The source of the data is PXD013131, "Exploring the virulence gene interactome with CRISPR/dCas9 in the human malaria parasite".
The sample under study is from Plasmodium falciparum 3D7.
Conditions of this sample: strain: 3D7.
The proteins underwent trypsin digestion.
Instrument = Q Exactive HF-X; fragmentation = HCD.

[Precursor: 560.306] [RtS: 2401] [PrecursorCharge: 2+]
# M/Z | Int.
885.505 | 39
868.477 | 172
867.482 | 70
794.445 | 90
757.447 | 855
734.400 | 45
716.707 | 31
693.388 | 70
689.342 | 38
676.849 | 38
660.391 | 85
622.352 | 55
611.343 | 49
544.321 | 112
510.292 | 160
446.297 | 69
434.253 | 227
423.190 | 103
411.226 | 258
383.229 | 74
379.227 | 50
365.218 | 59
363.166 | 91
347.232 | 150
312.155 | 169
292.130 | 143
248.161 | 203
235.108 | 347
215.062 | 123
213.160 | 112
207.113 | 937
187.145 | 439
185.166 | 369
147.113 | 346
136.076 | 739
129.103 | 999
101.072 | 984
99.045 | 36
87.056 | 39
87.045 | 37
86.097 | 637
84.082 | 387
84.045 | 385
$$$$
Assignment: AYQPVDVVTK
Match probability: 0.99
Close rivals: -
PTMs: none
Calculated monoisotopic mass: 1118.5972 Da
Bond coverage: 7 of 9
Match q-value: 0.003
Peptide ends: one end was not made by the enzyme
Ions assigned: 129.103 (y1-H2O); 101.072 (imm. Q); 207.113 (a2); 757.447 (y7); 136.076 (imm. Y); 84.082 (imm. K-NH3); 84.045 (imm. Q-NH3); 235.108 (b2); 147.113 (y1); 411.226 (int. PVDV); 434.253 (y8-H2O^2); 248.161 (y2); 868.477 (y8-NH3); 312.155 (int. PVD); 510.292 (int. PVDVV); 347.232 (y3); 292.130 (int. YQ); 363.166 (b3); 660.391 (y6); 446.297 (y4); 379.227 (y7^2); 611.343 (int. PVDVVT); 885.505 (y8)